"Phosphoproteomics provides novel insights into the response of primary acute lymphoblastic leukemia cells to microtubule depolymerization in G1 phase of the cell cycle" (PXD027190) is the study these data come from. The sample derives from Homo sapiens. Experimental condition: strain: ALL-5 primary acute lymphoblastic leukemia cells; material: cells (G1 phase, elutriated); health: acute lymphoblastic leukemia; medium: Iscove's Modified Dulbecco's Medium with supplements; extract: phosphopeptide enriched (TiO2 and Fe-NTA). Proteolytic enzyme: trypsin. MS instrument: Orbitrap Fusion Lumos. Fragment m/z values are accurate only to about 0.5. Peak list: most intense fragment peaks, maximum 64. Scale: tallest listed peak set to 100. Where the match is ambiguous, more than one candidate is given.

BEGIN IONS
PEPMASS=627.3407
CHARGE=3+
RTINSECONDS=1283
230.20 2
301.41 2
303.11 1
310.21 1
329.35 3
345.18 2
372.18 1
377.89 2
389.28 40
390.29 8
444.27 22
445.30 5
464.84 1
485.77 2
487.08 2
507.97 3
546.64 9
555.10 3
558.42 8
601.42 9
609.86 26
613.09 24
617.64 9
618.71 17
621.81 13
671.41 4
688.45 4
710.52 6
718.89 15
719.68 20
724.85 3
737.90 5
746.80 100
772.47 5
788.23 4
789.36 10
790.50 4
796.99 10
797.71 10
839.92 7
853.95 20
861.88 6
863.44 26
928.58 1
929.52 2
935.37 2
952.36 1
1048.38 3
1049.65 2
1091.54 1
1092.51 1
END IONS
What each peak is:
b11++ 746.80
y3 389.28
b2 444.27
b13++ 853.95
y12++ 718.89
b12++ 796.99
y7 789.36
y5 601.42
b7++ 546.64
b3 558.42
y3 isotope 390.29
b5 772.47
b2 isotope 445.30
y6 688.45
y7 isotope 790.50
y9++ 555.10
b1 329.35
Likeliest peptide: [+229.1629]-VDNLTYRTSPDTLR
Chance of being right: 99%
Runners-up: none in contention
Mods: a TMT 6/10/11-plex tag on the N-terminus | Molecular formula: C78[13C]4H135N22[15N]O27 | Monoisotopic mass: 1879.0002 Da | Share of listed intensity explained: 57% | From protein: Serine/arginine-rich splicing factor 2 (SRSF2, Q01130) | Protein's organism: Homo sapiens | Measured neutral mass: 1879.000 Da